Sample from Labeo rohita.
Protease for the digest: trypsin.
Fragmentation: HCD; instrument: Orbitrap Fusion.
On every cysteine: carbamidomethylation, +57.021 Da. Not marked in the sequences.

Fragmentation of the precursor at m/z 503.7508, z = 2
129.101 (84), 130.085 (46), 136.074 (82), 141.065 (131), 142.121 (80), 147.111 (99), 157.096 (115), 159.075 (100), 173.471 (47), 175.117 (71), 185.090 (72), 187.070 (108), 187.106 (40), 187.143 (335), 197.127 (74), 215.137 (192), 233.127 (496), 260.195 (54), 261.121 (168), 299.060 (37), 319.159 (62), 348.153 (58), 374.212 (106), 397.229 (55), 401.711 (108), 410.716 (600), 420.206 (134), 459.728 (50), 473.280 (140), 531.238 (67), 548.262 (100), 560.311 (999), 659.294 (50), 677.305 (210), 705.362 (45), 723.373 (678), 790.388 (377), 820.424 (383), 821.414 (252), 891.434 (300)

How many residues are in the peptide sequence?
Number of residues: 9.

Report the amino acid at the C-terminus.
The residue is arginine (R).

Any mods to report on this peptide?
No, none.

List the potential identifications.
  ADPYSVQAR	almost certain, 99%

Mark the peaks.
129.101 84 unassigned
130.085 46 unassigned
136.074 82 imm. Y
141.065 131 unassigned
142.121 80 unassigned
147.111 99 unassigned
157.096 115 unassigned
159.075 100 a2
173.471 47 unassigned
175.117 71 y1
185.090 72 unassigned
187.070 108 b2
187.106 40 int. SV
187.143 335 unassigned
197.127 74 unassigned
215.137 192 unassigned
233.127 496 int. PY-CO
260.195 54 unassigned
261.121 168 int. PY
299.060 37 unassigned
319.159 62 unassigned
348.153 58 int. PYS
374.212 106 y3
397.229 55 unassigned
401.711 108 y7-H2O++
410.716 600 y7++
420.206 134 unassigned
459.728 50 unassigned
473.280 140 y4
531.238 67 unassigned
548.262 100 unassigned
560.311 999 y5
659.294 50 unassigned
677.305 210 unassigned
705.362 45 y6-H2O
723.373 678 y6
790.388 377 unassigned
820.424 383 y7
821.414 252 unassigned
891.434 300 unassigned
Probable co-eluting peptide: ITLEQTGDK/2 at m/z 502.77, with 147.111: y1, 215.137: b2, 319.159: y3, 420.206: y4, 548.262: y5, 677.305: y6, 790.388: y7, 891.434: y8